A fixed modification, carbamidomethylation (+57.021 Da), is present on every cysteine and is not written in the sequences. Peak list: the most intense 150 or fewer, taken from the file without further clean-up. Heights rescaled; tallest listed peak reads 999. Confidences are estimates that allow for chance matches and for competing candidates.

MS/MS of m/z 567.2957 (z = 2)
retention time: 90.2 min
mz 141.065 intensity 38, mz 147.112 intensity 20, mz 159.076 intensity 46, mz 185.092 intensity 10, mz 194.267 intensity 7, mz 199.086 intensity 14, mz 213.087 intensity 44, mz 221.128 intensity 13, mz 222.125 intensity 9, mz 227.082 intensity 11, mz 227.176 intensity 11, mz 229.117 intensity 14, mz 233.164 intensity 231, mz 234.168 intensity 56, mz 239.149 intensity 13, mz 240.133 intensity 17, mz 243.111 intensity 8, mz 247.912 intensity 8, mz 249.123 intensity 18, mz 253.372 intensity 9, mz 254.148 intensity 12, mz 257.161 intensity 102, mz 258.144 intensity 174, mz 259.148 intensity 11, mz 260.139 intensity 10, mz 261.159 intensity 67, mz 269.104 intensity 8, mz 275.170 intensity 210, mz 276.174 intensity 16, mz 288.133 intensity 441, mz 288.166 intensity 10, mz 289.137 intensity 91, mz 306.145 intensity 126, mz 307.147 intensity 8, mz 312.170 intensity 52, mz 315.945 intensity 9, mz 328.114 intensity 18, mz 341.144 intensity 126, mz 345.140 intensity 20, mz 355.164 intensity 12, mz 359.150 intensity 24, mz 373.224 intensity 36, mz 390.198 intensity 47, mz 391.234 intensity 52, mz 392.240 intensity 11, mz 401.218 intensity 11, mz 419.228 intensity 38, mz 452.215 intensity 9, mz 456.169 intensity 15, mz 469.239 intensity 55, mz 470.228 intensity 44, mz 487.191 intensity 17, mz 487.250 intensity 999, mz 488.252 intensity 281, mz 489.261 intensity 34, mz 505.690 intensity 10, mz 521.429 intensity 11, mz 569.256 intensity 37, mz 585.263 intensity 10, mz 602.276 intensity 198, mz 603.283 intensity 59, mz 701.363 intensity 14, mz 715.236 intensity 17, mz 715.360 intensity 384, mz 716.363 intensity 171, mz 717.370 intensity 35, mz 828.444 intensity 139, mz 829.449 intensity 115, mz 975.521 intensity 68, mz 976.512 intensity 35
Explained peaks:
b_2-H2O 141.065
y_1 147.112
b_2 159.076
int. DP-CO 185.092
int. DP 213.087
int. TF-CO 221.128
int. II 227.176
int. ID 229.117
int. FI-CO 233.164
int. FI-CO iso1 234.168
int. TF 249.123
y_2-H2O 257.161
y_2-NH3 258.144
y_2-NH3 iso1 259.148
int. FI 261.159
y_2 275.170
y_2 iso1 276.174
b_3-H2O 288.133
b_3-H2O iso1 289.137
b_3 306.145
b_3 iso1 307.147
int. DPD 328.114
int. PDQ 341.144
y_3 390.198
a_4 391.234
a_4 iso1 392.240
b_4-H2O 401.218
b_4 419.228
int. DPDQ 456.169
y_4-H2O 469.239
y_4-NH3 470.228
y_4 487.250
y_4 iso1 488.252
y_5 602.276
y_5 iso1 603.283
y_6 715.360
y_6 iso1 716.363
y_6 iso2 717.370
y_7 828.444
y_7 iso1 829.449
y_8 975.521
Leading candidate: GTFIIDPDQK [near certain, 99%]
Modifications: none | Formula: C51H80N12O17 | Theoretical neutral mass: 1132.5764 Da | Precursor mass error: +0.4 ppm | Share of listed intensity explained: 91% | Backbone bonds with an ion: 8 of 9 | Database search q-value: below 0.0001

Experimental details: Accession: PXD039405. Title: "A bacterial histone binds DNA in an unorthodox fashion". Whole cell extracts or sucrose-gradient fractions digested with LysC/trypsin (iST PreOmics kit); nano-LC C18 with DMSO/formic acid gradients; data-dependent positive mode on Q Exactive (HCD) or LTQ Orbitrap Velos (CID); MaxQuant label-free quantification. The proteins underwent trypsin digestion. Fragmentation technique: HCD.